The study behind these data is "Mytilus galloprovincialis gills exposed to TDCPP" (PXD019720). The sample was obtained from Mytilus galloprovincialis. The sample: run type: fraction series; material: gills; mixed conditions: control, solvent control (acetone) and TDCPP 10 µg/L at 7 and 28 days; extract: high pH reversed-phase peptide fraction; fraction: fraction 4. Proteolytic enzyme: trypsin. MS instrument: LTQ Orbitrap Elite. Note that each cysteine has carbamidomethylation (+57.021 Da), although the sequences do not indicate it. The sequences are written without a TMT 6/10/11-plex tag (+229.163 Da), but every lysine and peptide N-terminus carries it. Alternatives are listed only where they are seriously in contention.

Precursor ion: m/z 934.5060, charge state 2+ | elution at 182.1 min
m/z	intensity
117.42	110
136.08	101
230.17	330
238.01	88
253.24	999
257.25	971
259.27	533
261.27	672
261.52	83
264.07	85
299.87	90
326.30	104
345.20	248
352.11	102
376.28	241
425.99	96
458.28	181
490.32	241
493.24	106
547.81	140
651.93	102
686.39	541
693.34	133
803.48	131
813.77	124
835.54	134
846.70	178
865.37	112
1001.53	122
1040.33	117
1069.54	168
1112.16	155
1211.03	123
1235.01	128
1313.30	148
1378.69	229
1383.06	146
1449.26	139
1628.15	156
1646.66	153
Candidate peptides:
1. DLLDLDSYVDNK [99%]
Modified residues: only the fixed ones
Molecular formula: C77[13C]8H136N16[15N]2O28
Theoretical neutral mass: 1866.9981 Da
Precursor error: -0.3 ppm
Intensity explained: 27%
Bond coverage: 7 of 11
Observed mass: 1866.997 Da
Residues the ladder does not order: L3-D4, D6-S7, Y8-D10
Peak labels:
b4 686.39
cleaved tag 230.17
b1 345.20
y2 490.32
y1 376.28
b10 1378.69
b2 458.28
y7 1069.54
b7 1001.53
imm(Y) 136.08